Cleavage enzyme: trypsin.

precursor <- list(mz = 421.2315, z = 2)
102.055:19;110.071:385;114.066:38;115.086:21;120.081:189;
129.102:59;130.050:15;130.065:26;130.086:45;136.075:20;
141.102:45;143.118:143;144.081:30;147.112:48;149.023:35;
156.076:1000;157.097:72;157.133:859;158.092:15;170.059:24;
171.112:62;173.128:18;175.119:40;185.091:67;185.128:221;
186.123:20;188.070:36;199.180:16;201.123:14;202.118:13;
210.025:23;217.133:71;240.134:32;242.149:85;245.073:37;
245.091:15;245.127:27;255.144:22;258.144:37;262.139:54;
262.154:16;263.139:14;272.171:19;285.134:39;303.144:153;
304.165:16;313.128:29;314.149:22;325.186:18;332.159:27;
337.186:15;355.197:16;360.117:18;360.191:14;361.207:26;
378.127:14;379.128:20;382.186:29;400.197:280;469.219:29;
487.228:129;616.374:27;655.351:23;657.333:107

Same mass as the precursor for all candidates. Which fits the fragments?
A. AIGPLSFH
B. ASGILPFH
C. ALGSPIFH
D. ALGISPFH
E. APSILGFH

D
In terms of matched b and y ions, the counts are 5 for A, 3 for B, 5 for C, 7 for D and 3 for E.

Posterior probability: 0.99
Assigned peaks: 156.076 = y1; 157.133 = a2; 110.071 = Imm-H; 400.197 = y3; 185.128 = b2; 120.081 = Imm-F; 303.144 = y2; 143.118 = int(LG-CO); 487.228 = y4; 657.333 = y6; 242.149 = b3; 157.097 = int(SP-CO); 217.133 = int(PF-CO); 185.091 = int(SP); 171.112 = int(LG); 285.134 = y2-H2O; 258.144 = int(GIS); 240.134 = int(GIS-H2O); 382.186 = y3-H2O; 469.219 = y4-H2O; 245.127 = int(PF); 332.159 = int(SPF); 314.149 = int(SPF-H2O); 173.128 = int(IS-CO); 355.197 = int(GISP); 201.123 = int(IS)